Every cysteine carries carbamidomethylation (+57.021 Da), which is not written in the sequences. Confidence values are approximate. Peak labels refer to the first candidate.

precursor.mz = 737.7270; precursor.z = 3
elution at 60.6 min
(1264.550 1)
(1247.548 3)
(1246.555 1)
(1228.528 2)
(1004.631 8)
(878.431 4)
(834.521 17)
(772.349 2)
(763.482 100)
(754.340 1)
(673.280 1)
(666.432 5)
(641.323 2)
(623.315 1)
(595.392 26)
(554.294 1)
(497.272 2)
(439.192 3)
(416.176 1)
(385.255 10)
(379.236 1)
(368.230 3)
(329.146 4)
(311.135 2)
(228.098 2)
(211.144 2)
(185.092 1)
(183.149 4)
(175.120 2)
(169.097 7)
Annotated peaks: y1 +R 175.120; y3 +PI 385.255; y5 +PI 595.392; y6 +A 666.432; y7 +P 763.482; y8 +A 834.521; y10 +GL 1004.631; b15 1264.550; y3-17 368.230; b3-18 228.098; b4-18 329.146; b5-18 416.176; b15-18 1246.555; int(AP) 169.097; int(PI-28) 183.149; int(PS) 185.092; int(PI) 211.144; int(PAPI) 379.236; int(PSAGLA) 497.272
Assignment: GSTTSTSSVSGPSAGLAPAPIPIR (fairly high)
Formula: C94H159N27O34
Calculated mass: 2210.1543 Da
Share of listed intensity explained: 90%
Backbone bonds with an ion: 8 of 23
From protein: Uncharacterized protein (SMACR_07505, A0A8S8ZHL2)
Location: 31-54
Observed mass: 2210.159 Da
Stretches of unproven order: G1-A14, P20-I21, P22-I23

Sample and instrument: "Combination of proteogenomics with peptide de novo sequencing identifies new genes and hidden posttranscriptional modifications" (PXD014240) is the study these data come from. The material is from Sordaria macrospora. Experimental condition: strain: R19027 (wild type); genotype: wild type; genome: PRJNA391581; material: mycelium; time: 7 days; medium: BMM liquid medium; method: trypsin digestion, pH 8. Proteins were cut into peptides with trypsin.